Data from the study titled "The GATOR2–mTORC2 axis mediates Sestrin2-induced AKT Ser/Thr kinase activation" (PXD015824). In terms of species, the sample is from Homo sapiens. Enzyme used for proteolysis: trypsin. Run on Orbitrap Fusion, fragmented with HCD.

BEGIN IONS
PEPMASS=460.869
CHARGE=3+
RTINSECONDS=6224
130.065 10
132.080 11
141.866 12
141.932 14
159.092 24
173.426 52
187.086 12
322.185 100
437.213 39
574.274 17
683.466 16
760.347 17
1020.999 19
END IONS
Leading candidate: TWM[+15.9949]WWHN[+0.9840]FR (0.70) / TW[+15.9949]MWWHN[+0.9840]FR (0.15) / TWMW[+15.9949]WHN[+0.9840]FR (0.15)
The site of the modification is ambiguous.
Protein match: Protein arginine N-methyltransferase 5 (PRMT5, O14744)
Location: 185-193
Organism: Homo sapiens
Neutral mass: 1379.585 Da
Marked peaks (best match): 159.092 [immonium W], 322.185 [y2], 437.213 [y3], 574.274 [y4], 760.347 [y5]